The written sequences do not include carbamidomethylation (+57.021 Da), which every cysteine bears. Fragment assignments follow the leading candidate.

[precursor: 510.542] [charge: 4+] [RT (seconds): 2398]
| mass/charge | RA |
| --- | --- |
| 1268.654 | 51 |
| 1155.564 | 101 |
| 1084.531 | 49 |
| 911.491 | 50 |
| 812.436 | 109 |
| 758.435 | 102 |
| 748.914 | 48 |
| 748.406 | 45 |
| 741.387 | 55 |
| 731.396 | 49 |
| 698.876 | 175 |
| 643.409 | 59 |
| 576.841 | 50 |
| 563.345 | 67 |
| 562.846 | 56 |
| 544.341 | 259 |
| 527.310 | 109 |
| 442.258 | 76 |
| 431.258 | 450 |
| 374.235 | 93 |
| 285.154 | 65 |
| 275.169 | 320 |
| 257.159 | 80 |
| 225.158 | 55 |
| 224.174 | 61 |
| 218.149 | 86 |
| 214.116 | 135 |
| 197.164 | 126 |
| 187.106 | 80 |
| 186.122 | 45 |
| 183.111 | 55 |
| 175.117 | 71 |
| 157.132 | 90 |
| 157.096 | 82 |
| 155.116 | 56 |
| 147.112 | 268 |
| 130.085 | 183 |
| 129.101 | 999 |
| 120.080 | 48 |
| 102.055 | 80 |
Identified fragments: 147.112 = y1; 218.149 = y2; 275.169 = y3; 374.235 = y4; 431.258 = y5; 544.341 = y6; 643.409 = y7; 758.435 = y8; 527.310 = b10++; 576.841 = b11++; 698.876 = b13++; 748.406 = b14++; 129.101 = y1-H2O; 130.085 = y1-NH3; 257.159 = y3-H2O; 224.174 = b2-H2O; 225.158 = b2-NH3; 157.096 = GV internal; 186.122 = GK internal; 214.116 = NV internal; 285.154 = GVGA internal; 102.055 = imm(E); 748.914 = b14++ iso1
Best candidate: KLAGGKRVENVEDVLGVGAK
Estimated probability: 99%
Chemical formula: C88H155N27O28; Matched intensity: 76%; Bonds covered: 10 of 19; Measured neutral mass: 2038.139 Da; Stretches of unproven order: K1-N10

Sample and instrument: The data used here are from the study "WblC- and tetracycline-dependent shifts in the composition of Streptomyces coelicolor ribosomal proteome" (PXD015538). The sample was prepared from Streptomyces coelicolor A3(2). Sample details: strain: A3(2); material: 70S ribosome fraction; genotype: wild type; treatment: untreated. The protein sample was treated with trypsin for digestion. The measurements used Q Exactive as the mass spectrometer and HCD for fragmentation.